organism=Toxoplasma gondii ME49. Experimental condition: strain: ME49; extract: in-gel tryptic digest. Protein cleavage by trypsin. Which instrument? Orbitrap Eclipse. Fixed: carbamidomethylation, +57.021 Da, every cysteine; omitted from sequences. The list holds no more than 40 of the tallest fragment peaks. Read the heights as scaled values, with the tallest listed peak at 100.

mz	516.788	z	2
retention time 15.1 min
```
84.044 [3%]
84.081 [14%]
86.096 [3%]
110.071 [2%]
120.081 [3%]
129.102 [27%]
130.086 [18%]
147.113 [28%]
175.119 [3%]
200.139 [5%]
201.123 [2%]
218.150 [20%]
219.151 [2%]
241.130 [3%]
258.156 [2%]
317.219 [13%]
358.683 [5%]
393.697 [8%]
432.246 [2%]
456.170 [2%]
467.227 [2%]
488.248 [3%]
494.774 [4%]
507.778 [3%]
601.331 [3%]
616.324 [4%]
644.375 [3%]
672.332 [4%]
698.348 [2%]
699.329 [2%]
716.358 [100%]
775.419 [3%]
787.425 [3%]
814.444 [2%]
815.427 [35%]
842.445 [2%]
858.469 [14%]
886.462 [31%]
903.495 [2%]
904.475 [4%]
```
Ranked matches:
* TRETLDVAK, probability 0.99
Modified residues: none
Intensity explained: 87%
Bond coverage: 6 of 8
Source protein: Uncharacterized protein (TGME49_250820, A0A125YIE5)
Taxon: Toxoplasma gondii
Interpreted peaks: 147.113 -> y1; 218.150 -> y2; 317.219 -> y3; 432.246 -> y4; 775.419 -> y7; 258.156 -> b2; 488.248 -> b4; 601.331 -> b5; 716.358 -> b6; 358.683 -> b6^2; 815.427 -> b7; 886.462 -> b8; 129.102 -> y1-H2O; 130.086 -> y1-NH3; 200.139 -> y2-H2O; 201.123 -> y2-NH3; 241.130 -> b2-NH3; 698.348 -> b6-H2O; 699.329 -> b6-NH3; 858.469 -> a8; 507.778 -> precursor-H2O^2; 84.044 -> imm E-H2O; 84.081 -> imm K-NH3; 86.096 -> imm L/I